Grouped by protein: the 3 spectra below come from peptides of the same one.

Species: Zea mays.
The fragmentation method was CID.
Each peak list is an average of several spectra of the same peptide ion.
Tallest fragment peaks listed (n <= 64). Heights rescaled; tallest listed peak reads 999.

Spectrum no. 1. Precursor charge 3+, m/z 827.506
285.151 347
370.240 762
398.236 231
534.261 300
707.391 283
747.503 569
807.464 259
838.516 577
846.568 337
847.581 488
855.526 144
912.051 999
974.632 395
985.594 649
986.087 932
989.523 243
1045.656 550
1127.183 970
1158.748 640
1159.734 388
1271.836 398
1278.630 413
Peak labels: y6 (747.503) | y7 (846.568) | y8 (974.632) | y9 (1045.656) | y10 (1158.748) | y11 (1271.836) | y15^2 (838.516) | y16^2 (912.051) | y17^2 (985.594) | y20^2 (1127.183) | b3 (285.151) | b4 (398.236) | a4 (370.240) | y17^2 M+1 (986.087) | y10 M+1 (1159.734)
Leading candidate: VQGLLFFFASVILAQVFLVLKK [almost certain]

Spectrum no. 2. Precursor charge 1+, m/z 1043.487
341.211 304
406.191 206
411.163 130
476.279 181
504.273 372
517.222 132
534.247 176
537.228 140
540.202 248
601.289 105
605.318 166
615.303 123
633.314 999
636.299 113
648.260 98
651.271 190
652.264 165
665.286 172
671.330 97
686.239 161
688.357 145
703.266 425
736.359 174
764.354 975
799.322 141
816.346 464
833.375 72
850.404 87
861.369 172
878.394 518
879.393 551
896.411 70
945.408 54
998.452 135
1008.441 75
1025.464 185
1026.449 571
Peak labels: y3 (411.163) | y4 (540.202) | y5 (703.266) | y6 (816.346) | b3 (341.211) | b4 (504.273) | b5 (633.314) | b6 (764.354) | b7 (878.394) | y5-NH3 (686.239) | y6-NH3 (799.322) | b5-H2O (615.303) | b7-NH3 (861.369) | a4 (476.279) | a5 (605.318) | a6 (736.359) | a7 (850.404) | p-H2O (1025.464) | p-NH3 (1026.449) | internal-LYE (406.191) | internal-QLYE (534.247) | internal-LYEM (537.228) | b7 M+1 (879.393)
Leading candidate: VQLYEMNF [almost certain]

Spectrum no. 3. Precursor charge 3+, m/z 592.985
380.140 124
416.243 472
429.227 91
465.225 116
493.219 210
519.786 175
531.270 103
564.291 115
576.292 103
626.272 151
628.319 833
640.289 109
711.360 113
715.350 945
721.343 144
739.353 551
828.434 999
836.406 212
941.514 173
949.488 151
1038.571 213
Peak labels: y4 (416.243) | y5 (531.270) | y6 (628.319) | y7 (715.350) | y8 (828.434) | y9 (941.514) | y10 (1038.571) | y10^2 (519.786) | b3 (380.140) | b4 (493.219) | b6 (739.353) | b7 (836.406) | b8 (949.488) | b6-H2O (721.343) | a4 (465.225) | a6 (711.360) | internal-SEIV (429.227)
Leading candidate: YSEIVFPILSPDPATK [almost certain]

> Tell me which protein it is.
Cytochrome f (petA, P46617).

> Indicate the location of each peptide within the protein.
YSEIVFPILSPDPATK (158-173), VQGLLFFFASVILAQVFLVLKK (286-307), VQLYEMNF (313-320).

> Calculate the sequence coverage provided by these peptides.
In residues: 46 of 320, or 14%.